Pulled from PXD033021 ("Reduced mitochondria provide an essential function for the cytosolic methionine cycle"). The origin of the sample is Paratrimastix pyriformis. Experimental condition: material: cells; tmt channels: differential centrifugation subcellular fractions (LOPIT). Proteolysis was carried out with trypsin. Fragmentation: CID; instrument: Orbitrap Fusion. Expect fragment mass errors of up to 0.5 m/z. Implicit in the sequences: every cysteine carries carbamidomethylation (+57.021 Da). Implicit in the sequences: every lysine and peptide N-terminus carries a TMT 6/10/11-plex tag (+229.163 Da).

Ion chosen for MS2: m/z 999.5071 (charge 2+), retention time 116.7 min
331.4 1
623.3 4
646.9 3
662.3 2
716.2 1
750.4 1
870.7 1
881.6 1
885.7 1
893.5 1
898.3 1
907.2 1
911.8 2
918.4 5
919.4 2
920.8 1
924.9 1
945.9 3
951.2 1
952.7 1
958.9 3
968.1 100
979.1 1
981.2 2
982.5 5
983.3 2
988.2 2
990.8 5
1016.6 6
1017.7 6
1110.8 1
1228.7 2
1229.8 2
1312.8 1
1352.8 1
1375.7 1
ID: TYEM(ox)PDGAIITLGSER
Probability correct: 0.90
Mods: oxidation on M4
Elemental formula: C83[13C]4H141N20[15N]O30S
Bond coverage: 3 of 15
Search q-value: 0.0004
Protein: Actin 2 (PAPYR_5869, A0ABQ8UGT6)
Protein's organism: Paratrimastix pyriformis
Residues whose order the peaks leave open: T1-E3, P5-D6, G7-R16
Labelled peaks: 623.3 b(3); 982.5 b(6); 983.3 b(6) iso1; 1016.6 y(10); 1228.7 y(12); 1229.8 y(12) iso1